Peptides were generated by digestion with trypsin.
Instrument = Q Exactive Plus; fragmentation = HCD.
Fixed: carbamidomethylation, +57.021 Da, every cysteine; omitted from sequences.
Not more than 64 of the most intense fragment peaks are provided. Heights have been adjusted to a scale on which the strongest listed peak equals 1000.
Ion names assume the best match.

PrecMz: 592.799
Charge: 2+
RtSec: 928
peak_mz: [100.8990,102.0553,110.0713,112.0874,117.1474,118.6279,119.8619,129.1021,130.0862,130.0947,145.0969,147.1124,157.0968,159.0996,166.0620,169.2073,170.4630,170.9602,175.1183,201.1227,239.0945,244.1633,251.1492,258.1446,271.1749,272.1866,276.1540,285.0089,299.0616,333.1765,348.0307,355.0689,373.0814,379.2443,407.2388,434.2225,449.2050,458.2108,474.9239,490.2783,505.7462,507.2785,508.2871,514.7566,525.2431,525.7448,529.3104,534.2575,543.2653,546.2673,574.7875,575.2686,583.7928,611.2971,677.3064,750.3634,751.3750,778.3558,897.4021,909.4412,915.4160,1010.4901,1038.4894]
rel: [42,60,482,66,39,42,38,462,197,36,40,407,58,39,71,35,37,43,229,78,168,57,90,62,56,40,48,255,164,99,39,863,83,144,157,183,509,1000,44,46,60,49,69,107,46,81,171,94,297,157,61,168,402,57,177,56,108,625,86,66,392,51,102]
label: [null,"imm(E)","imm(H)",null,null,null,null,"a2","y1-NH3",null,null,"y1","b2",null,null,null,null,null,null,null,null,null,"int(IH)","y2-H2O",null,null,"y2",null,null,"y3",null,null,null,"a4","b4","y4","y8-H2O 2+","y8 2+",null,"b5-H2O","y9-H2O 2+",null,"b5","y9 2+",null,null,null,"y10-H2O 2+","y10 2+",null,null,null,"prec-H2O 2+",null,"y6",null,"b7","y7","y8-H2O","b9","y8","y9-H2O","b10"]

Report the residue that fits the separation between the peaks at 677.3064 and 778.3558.
A gap of 101.0494 fits threonine (T), residue mass 101.0477.

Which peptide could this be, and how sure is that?
VGIHTNETGEK
P(correct): 0.99
Not ruled out: none in contention

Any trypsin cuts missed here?
Missed cleavages: none.